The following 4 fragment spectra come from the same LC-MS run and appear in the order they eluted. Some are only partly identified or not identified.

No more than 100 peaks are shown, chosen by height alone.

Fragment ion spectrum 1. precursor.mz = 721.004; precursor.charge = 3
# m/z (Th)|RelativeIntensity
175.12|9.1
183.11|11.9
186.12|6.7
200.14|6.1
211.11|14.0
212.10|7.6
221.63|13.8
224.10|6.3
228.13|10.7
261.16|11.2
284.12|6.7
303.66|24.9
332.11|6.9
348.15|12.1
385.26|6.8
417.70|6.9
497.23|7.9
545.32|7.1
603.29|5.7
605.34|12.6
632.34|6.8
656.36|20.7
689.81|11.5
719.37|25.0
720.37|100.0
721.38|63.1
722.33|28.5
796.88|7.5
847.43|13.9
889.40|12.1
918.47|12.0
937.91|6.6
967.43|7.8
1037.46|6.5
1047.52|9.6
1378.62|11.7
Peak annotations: 200.14 is a2, 211.11 is b2-NH3, 212.10 is GPG internal, 228.13 is b2, 284.12 is PGE internal, 332.11 is SED internal, 545.32 is y4, 632.34 is y5, 689.81 is y12²⁺, 719.37 is y6, 720.37 is y6 13C, 847.43 is y7, 889.40 is y16²⁺, 918.47 is y8, 937.91 is y17²⁺, 1047.52 is y9, 1378.62 is y12
Peptide candidates:
  LNGPGENVSEDEAQSSNQRK isolated at M+2 [very strong, 99%]
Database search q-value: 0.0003; Precursor neutral mass: 2159.990 Da (M+2 peak)

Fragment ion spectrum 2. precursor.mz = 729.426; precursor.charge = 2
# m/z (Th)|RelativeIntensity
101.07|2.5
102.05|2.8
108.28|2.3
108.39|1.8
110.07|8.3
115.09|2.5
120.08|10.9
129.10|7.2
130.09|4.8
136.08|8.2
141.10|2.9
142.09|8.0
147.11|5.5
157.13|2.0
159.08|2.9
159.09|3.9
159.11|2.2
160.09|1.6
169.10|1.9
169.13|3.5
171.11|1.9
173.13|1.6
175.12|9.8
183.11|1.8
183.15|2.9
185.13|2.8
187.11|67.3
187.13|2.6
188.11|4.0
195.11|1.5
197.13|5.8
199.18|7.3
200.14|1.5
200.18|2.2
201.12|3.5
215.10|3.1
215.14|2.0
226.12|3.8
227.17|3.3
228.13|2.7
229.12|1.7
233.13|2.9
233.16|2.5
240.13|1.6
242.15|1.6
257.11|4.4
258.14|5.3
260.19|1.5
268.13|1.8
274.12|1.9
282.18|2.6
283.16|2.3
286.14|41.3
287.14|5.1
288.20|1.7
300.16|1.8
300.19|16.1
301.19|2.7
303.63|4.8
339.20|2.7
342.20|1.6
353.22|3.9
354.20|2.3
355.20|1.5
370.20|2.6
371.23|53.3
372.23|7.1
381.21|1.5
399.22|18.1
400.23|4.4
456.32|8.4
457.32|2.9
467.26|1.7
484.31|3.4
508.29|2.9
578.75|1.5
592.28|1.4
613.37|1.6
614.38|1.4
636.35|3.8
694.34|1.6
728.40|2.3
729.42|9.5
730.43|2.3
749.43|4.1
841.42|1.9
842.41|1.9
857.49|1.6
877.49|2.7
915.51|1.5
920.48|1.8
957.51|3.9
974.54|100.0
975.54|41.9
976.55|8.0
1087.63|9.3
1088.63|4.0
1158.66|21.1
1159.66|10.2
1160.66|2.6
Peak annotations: 101.07 is imm(Q), 136.08 is imm(Y), 157.13 is AI-CO internal, 175.12 is y1, 185.13 is AI internal, 226.12 is PQ internal, 242.15 is QL internal, 258.14 is K[+58.0055]A internal, 282.18 is b2-H2O, 283.16 is b2-NH3, 288.20 is y2, 300.19 is b2, 301.19 is b2 13C, 339.20 is IPQ internal, 353.22 is b3-H2O, 354.20 is b3-NH3, 371.23 is b3, 372.23 is b3 13C, 456.32 is a4, 457.32 is a4 13C, 467.26 is PQLQ internal, 484.31 is b4, 508.29 is y4, 636.35 is y5, 729.42 is prec²⁺, 749.43 is y6, 877.49 is y7, 957.51 is y8-NH3, 974.54 is y8, 975.54 is y8 13C, 976.55 is y8 13C2, 1087.63 is y9, 1088.63 is y9 13C, 1158.66 is y10, 1159.66 is y10 13C, 1160.66 is y10 13C2
Peptide candidates:
  IK[+58.0055]AIPQLQGYLR [moderate, 75%]
  none of these [very weak, 25%]
Precursor neutral mass: 1456.837 Da

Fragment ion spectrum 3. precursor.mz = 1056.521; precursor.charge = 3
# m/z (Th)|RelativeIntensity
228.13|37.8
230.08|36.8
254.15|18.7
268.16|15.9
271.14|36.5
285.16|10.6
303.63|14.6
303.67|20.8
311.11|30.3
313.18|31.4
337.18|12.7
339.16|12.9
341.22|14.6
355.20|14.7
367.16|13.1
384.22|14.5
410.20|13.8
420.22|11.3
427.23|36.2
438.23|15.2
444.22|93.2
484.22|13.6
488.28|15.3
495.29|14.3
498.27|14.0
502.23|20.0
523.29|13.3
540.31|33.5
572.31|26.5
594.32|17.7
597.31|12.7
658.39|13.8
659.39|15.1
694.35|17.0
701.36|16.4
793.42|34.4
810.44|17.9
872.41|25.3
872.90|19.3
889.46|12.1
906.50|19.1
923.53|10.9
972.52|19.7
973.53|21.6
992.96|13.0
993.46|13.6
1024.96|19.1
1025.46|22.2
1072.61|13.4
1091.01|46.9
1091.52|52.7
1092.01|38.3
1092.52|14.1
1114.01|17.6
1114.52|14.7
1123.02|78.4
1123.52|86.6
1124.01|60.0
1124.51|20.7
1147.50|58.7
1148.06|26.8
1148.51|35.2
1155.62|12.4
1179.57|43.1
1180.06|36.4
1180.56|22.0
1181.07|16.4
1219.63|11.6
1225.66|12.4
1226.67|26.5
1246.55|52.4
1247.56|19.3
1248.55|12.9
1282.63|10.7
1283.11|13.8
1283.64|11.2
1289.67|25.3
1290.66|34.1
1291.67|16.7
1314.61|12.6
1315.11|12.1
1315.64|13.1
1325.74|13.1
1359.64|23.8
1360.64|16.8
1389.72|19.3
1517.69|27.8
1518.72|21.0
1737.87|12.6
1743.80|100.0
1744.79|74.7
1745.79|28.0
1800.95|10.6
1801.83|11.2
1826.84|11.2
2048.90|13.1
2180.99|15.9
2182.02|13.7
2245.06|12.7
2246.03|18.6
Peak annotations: 444.22 is b4, 484.22 is b5-NH3, 889.46 is y8, 972.52 is y9-H2O, 973.53 is y9-H2O 13C, 1283.11 is y22²⁺, 1290.66 is y11, 1291.67 is y11 13C, 1389.72 is y12
Peptide candidates:
  REGTGTEMPMIGDRVFVHYTGWLLDGTK isolated at M+1 [weak, 45%]
  none of these [weak, 55%]
Precursor neutral mass: 3166.541 Da (M+1 peak)

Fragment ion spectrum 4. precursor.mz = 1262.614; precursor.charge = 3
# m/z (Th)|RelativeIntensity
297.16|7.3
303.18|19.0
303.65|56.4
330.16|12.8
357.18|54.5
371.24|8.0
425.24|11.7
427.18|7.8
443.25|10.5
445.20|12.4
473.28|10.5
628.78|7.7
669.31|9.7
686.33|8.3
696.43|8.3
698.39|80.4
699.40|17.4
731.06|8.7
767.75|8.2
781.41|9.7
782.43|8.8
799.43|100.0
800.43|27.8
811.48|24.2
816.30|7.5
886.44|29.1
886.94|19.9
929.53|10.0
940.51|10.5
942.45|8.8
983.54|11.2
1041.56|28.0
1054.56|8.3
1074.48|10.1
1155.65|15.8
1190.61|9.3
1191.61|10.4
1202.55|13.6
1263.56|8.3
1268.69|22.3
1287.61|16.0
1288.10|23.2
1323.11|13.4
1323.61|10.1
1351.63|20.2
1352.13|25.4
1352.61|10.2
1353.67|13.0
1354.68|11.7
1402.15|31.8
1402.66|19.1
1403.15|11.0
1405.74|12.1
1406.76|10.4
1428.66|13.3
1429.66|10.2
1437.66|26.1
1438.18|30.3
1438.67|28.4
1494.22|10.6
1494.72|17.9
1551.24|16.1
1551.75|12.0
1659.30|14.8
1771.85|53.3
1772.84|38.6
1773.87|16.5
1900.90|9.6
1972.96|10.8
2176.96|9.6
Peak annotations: 297.16 is PQA internal, 303.18 is y3, 330.16 is ISE internal, 357.18 is b3, 427.18 is EAEP internal, 473.28 is y5, 669.31 is b6-NH3, 686.33 is b6, 698.39 is y7, 699.40 is y7 13C, 781.41 is b7-H2O, 799.43 is b7, 800.43 is b7 13C, 811.48 is y8, 886.44 is y17²⁺, 886.94 is y17²⁺ 13C, 940.51 is y9, 942.45 is y18-NH3²⁺, 983.54 is b9, 1041.56 is y10, 1202.55 is y23²⁺, 1268.69 is y12, 1287.61 is y25²⁺, 1288.10 is y25²⁺ 13C, 1323.11 is y26²⁺, 1323.61 is y26²⁺ 13C, 1351.63 is y27²⁺, 1352.13 is y27²⁺ 13C, 1402.15 is y28²⁺, 1402.66 is y28²⁺ 13C, 1403.15 is y28²⁺ 13C2, 1405.74 is y13, 1428.66 is y29-H2O²⁺, 1437.66 is y29²⁺, 1494.22 is y30²⁺, 1494.72 is y30²⁺ 13C, 1771.85 is y17, 1900.90 is y18
Peptide candidates:
  LQDISELLATGAGLSESEAEPD[-18.0106]GDHNITELPQAVAGR [weak, 45%]
  LQDISELLATGAGLSESEAEPDGD[-18.0106]HNITELPQAVAGR [weak, 45%]
  none of these [very weak, 10%]
Too few site-determining ions to place the modification firmly.
Precursor neutral mass: 3784.820 Da

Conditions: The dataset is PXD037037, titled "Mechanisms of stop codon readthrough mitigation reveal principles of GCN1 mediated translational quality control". Species in the dataset: Caenorhabditis elegans and Homo sapiens. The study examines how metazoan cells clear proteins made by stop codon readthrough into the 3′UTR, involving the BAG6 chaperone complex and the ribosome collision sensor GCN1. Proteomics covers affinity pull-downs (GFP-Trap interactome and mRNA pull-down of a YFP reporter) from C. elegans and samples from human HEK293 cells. Protein cleavage by trypsin. Instrument and fragmentation method: Q Exactive HF, HCD.